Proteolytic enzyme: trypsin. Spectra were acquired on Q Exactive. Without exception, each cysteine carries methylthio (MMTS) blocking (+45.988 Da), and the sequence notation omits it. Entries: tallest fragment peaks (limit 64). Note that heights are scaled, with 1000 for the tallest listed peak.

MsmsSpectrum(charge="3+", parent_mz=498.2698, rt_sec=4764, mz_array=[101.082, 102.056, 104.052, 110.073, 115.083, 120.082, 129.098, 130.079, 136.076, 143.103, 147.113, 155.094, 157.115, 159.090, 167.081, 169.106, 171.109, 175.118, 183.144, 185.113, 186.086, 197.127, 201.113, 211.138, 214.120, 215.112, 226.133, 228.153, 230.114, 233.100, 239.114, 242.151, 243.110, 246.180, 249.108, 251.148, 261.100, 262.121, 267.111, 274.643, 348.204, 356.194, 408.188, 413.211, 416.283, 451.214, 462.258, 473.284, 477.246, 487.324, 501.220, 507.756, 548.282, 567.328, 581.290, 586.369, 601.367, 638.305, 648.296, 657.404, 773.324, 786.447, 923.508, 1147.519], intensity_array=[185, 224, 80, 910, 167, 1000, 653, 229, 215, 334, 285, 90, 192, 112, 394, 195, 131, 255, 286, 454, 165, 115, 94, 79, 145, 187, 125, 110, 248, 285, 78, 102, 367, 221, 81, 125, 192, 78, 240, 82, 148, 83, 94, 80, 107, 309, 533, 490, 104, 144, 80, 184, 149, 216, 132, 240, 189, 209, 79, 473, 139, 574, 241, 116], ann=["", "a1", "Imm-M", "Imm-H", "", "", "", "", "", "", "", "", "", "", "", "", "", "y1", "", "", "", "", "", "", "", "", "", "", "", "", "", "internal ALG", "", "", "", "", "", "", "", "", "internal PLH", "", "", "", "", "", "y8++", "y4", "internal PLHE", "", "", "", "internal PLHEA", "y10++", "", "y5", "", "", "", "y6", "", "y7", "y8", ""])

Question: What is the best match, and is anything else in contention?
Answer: EMVPLHEALGQLR
Confidence: secure
Competing matches: -

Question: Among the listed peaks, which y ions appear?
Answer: y1, y4, y5, y6, y7, y8 and y10.